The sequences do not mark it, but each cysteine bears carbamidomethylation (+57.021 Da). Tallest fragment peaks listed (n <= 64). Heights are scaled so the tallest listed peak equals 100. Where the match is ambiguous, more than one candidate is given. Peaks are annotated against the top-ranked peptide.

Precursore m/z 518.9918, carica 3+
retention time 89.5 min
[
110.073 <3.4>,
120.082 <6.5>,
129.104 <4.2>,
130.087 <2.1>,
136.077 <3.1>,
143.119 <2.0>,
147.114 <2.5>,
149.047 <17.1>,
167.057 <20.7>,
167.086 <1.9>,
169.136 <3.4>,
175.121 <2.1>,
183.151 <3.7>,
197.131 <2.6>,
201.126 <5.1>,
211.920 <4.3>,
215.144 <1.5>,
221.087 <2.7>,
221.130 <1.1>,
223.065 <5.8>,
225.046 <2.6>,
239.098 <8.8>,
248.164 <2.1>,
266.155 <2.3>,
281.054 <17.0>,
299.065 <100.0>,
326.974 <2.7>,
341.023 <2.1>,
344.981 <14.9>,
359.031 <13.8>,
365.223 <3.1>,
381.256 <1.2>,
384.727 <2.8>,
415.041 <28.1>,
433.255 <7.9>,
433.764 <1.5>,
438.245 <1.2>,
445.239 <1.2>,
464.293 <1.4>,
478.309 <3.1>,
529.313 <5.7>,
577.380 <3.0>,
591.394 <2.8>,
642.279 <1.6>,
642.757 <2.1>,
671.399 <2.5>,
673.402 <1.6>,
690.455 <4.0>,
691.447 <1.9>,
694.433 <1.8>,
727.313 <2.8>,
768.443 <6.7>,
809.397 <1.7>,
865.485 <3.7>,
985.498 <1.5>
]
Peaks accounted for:
a2: 169.136
y1: 175.121
b2: 197.131
b4: 365.223
y8^2+: 384.727
y9^2+: 433.255
b5: 464.293
y5: 529.313
b6: 577.380
y14-17^2+: 671.399
b7: 690.455
y8: 768.443
y9: 865.485
Leading candidate: VPPAVIIPPAAPLSGR
Estimated confidence: fairly confident
Elemental formula: C73H123N19O18
Theoretical neutral mass: 1553.9293 Da
Error: +15.6 ppm
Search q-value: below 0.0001
Taxon: Homo sapiens
Order not shown by the fragments: V1-P2, P3-A4, P9-A11, P12-G15

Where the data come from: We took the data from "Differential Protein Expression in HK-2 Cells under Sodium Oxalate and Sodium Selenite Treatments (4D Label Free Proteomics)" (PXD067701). The sample was taken from Homo sapiens. Conditions of this sample: strain: HK-2; material: cells; treatment: sodium oxalate. Digestion protease: trypsin. Run on Q Exactive, fragmented with HCD.